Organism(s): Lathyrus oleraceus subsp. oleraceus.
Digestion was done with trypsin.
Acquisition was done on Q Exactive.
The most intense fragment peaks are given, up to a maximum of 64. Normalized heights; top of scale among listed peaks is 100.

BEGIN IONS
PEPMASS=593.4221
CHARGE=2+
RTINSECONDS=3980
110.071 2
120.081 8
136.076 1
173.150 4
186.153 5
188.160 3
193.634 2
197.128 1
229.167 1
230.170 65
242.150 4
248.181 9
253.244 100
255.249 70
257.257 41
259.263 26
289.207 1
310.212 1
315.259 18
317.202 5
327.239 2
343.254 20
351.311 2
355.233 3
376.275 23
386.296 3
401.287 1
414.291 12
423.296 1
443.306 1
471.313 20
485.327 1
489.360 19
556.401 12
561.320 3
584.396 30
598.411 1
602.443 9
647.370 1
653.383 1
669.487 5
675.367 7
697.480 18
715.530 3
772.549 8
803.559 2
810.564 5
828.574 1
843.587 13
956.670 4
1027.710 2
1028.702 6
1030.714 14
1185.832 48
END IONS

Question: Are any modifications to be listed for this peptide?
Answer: Yes, the peptide carries a TMT 6/10/11-plex tag on the N-terminus and a TMT 6/10/11-plex tag on K7.

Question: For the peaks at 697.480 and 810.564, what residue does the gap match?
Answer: The residue mass of leucine or isoleucine (L/I) is 113.084, which matches the gap of 113.084.

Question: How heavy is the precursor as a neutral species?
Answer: Neutral mass: 1184.830 Da; formula: (m/z − 1.00728) × 2.

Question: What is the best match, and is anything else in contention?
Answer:
#1 [TMT6plex]-LAGLILK[TMT6plex] [secure]

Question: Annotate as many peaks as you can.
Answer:
- 230.170: tag ion
- 242.150: internal AGL
- 315.259: a1
- 343.254: b1
- 355.233: internal AGLI
- 376.275: y1
- 386.296: a2
- 414.291: b2
- 471.313: b3
- 489.360: y2
- 556.401: a4
- 584.396: b4
- 602.443: y3
- 669.487: a5
- 697.480: b5
- 715.530: y4
- 772.549: y5
- 810.564: b6
- 843.587: y6
- 1185.832: parent

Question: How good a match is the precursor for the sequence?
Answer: Theoretical m/z 593.4204; mass error +2.9 ppm.